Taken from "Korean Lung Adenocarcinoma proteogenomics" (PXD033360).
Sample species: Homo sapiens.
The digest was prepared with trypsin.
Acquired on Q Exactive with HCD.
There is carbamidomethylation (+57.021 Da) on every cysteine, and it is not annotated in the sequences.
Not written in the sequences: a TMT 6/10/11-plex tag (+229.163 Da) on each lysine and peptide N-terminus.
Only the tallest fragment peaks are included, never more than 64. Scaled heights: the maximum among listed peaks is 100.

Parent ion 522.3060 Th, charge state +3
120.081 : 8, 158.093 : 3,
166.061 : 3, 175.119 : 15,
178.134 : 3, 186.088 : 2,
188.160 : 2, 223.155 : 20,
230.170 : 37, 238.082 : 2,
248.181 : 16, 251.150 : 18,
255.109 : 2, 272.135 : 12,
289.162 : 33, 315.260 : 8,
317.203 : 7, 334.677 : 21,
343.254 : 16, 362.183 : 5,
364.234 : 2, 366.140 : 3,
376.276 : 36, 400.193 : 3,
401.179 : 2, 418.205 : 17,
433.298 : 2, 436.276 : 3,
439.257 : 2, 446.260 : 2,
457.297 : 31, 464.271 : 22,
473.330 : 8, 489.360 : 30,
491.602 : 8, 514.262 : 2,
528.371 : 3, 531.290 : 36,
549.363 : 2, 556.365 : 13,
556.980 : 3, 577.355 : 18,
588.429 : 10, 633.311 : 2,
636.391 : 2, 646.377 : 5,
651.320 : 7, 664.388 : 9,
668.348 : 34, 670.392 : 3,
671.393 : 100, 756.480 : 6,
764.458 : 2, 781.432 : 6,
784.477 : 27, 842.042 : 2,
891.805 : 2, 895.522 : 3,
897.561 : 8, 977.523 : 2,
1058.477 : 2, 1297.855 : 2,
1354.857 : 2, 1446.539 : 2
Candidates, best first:
1. INVDLIHIENR (high, 99%)
Modified residues: only the fixed ones
Elemental formula: C66[13C]4H118N19[15N]O20
Calculated monoisotopic mass: 1563.8936 Da
Error: +1.7 ppm
Explained intensity: 67%
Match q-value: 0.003
Protein match: E3 UFM1-protein ligase 1 (UFL1, O94874)
Position in protein: 86-96
Organism: Homo sapiens
Precursor neutral mass: 1563.896 Da
Cleavage: one end was not made by the enzyme
Assignments: y(1)-NH3 at 158.093 | y(1) at 175.119 | IH-CO internal at 223.155 | cleaved tag at 230.170 | IH internal at 251.150 | y(2)-NH3 at 272.135 | y(2) at 289.162 | a(1) at 315.260 | y(5)(2+) at 334.677 | b(1) at 343.254 | LIH internal at 364.234 | y(3)-H2O at 400.193 | y(3)-NH3 at 401.179 | y(3) at 418.205 | b(2) at 457.297 | y(4)-NH3 at 514.262 | a(3) at 528.371 | y(4) at 531.290 | b(3) at 556.365 | y(5)-NH3 at 651.320 | y(5) at 668.348 | b(4) at 671.393 | a(5) at 756.480 | y(6) at 781.432 | b(5) at 784.477 | b(6) at 897.561